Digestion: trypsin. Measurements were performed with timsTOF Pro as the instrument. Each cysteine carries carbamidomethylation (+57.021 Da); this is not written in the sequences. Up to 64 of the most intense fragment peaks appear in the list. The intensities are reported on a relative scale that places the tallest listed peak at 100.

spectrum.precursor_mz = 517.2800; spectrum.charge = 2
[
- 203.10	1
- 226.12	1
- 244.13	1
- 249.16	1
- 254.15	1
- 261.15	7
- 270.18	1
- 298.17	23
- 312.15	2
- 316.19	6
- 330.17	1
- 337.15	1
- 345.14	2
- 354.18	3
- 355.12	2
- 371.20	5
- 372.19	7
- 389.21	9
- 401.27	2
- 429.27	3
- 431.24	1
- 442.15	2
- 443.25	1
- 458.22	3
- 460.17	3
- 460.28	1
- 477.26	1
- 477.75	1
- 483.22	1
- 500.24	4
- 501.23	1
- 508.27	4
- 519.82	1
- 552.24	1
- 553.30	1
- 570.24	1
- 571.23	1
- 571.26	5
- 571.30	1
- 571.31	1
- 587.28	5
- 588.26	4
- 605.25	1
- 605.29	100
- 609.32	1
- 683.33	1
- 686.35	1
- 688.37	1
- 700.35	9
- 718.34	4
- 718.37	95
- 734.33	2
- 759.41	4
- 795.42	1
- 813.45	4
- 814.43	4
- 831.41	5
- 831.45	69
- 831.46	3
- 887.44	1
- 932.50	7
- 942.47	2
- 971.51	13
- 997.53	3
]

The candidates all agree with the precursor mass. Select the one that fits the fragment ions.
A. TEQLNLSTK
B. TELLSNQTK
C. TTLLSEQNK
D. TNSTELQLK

Answer C: TTLLSEQNK.

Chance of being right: 99%
Fragment annotation: b2 (203.10), y2-NH3 (244.13), y2 (261.15), b3-H2O (298.17), int(LSE-H2O) (312.15), b3 (316.19), int(LSE) (330.17), int(SEQ) (345.14), y3-H2O (371.20), y3-NH3 (372.19), y3 (389.21), a4 (401.27), b4 (429.27), int(LLSE) (443.25), int(LSEQ) (458.22), y4-H2O (500.24), y4-NH3 (501.23), parent-H2O++ (508.27), y5-H2O (587.28), y5-NH3 (588.26), y5 (605.29), y6 (718.37), y7-H2O (813.45), y7-NH3 (814.43), y7 (831.45), b8 (887.44), y8 (932.50)